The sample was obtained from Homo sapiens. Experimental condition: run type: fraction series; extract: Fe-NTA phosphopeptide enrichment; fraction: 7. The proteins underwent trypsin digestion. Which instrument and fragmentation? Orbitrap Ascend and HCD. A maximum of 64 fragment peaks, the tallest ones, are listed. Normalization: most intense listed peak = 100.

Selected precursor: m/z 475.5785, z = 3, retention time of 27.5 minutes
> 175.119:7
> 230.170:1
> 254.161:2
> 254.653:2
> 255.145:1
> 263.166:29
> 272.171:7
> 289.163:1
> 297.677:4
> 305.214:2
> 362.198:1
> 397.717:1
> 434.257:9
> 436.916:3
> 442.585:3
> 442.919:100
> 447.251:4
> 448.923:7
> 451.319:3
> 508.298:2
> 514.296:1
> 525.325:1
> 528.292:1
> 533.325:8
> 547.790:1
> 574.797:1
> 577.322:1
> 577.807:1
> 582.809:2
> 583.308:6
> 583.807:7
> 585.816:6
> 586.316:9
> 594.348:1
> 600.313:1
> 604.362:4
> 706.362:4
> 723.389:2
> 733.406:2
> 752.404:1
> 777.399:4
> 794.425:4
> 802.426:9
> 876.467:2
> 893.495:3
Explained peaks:
- y1 +R, 175.119
- y2 +P, 272.171
- y4 +PR, 525.325
- y4++, 263.166
- b1 +[TMTpro]-E, 434.257
- b2 +V, 533.325
- b3 +A, 604.362
- b4 +E, 733.406
- y2-H2O, 254.161
- y2-NH3, 255.145
- y4-NH3, 508.298
- y4-NH3++, 254.653
- y5-H3PO4, 594.348
- y5-H3PO4++, 297.677
- y6-H3PO4, 723.389
- y6-H3PO4++, 362.198
- y7-H3PO4, 794.425
- y7-H3PO4++, 397.717
- y8-H3PO4, 893.495
- y8-H3PO4++, 447.251
- b5-H3PO4, 802.426
- b7-H3PO4++, 528.292
- prec-H3PO4+++, 442.919
- whole tag, 305.214
Putative peptide: [TMTpro]-EVAES[Phospho]PRPR - 0.99
Formula: C51[13C]7H99N16[15N]2O21P
Mass error: -0.6 ppm
Share of listed intensity explained: 75%
Protein: Pleckstrin homology-like domain family B member 1 (PHLDB1, Q86UU1)
Protein's organism: Homo sapiens
Observed mass: 1423.714 Da
Order taken from the database: P6-R7